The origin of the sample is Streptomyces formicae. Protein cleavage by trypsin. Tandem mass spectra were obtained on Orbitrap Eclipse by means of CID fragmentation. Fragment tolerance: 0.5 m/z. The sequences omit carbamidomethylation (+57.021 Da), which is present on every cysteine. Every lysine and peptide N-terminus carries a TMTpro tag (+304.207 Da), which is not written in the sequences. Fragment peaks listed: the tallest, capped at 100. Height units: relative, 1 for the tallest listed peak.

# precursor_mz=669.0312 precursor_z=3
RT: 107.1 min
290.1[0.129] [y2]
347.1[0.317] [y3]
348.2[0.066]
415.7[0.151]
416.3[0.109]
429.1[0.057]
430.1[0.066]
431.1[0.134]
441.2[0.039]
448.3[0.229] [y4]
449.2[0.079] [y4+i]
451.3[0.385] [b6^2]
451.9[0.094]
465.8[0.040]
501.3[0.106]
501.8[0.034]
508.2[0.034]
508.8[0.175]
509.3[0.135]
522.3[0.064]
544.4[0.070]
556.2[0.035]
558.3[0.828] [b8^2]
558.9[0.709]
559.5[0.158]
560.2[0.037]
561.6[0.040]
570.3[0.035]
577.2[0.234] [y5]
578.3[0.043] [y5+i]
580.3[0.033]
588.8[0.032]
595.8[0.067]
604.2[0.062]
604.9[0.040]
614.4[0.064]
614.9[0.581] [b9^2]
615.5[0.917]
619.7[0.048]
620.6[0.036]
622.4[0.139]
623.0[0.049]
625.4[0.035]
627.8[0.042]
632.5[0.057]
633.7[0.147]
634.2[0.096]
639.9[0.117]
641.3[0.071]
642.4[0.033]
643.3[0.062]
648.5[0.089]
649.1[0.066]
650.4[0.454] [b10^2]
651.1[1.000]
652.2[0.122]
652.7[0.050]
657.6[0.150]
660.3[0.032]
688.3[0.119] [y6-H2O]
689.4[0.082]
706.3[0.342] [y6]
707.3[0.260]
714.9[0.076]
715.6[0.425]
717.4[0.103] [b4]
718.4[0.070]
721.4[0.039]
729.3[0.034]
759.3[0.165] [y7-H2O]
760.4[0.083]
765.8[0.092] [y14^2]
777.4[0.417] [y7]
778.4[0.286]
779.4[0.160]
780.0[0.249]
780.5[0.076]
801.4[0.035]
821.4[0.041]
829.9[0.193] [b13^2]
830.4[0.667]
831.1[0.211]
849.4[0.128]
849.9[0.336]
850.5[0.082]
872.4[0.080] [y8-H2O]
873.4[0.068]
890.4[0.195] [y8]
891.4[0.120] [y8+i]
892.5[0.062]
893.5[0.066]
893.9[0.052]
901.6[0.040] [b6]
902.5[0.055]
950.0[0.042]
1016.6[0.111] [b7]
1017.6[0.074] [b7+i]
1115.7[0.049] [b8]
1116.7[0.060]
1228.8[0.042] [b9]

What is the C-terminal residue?
R, that is, arginine.

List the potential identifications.
GIELLADVLAEETGDR
How sure: almost certain